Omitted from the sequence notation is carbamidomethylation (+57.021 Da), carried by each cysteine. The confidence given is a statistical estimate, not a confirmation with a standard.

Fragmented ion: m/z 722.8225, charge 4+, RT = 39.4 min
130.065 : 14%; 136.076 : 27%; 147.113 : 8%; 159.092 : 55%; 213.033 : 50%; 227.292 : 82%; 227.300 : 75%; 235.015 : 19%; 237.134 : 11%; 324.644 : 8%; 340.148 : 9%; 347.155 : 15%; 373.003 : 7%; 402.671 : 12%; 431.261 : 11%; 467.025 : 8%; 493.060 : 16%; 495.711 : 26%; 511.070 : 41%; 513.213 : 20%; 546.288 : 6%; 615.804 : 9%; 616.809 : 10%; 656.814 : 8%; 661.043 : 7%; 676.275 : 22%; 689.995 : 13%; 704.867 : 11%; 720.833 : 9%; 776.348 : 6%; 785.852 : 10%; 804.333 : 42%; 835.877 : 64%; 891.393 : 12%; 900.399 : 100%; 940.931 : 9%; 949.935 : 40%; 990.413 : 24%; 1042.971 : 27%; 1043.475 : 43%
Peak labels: 147.113 is y1 +K | 431.261 is y4 +GQV | 546.288 is y5 +D | 720.833 is y12++ | 835.877 is y14++ +TE | 900.399 is y15++ +E | 949.935 is y16++ +V | 1042.971 is y17++ +W | 237.134 is b2 +HV | 513.213 is b4 +EM[Oxidation] | 676.275 is b5 +Y | 804.333 is b6 +Q | 402.671 is b6++ | 990.413 is b7 +W | 495.711 is b7++ | 776.348 is y13-H2O++ | 891.393 is y15-H2O++ | 940.931 is y16-H2O++ | 136.076 is imm. Y | 159.092 is imm. W | 1043.475 is y17++ isotope
Candidate: HVEM[Oxidation]YQWVETEESREYTEDGQVK
P(correct): 99%
Chemical formula: C124H182N32O46S; Intensity explained: 58%; Bonds covered: 11 of 22; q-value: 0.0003; Protein's organism: Homo sapiens; Residues the ladder does not order: H1-V2, E3-M4, T10-E11, E12-E18, G20-V22

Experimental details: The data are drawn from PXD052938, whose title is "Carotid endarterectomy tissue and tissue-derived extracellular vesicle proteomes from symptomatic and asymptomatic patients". Source species: Homo sapiens. Tissue was pulverised and extracted in RIPA buffer. EVs were isolated by collagenase digestion, size exclusion chromatography and density gradient ultracentrifugation. Digestion used the PreOmics iST kit (Lys-C/trypsin). Label-free LC-MS/MS was run on an Orbitrap Exploris 480. Proteolysis was carried out with trypsin. MS2 spectra: HCD, acquired on Orbitrap Exploris 480.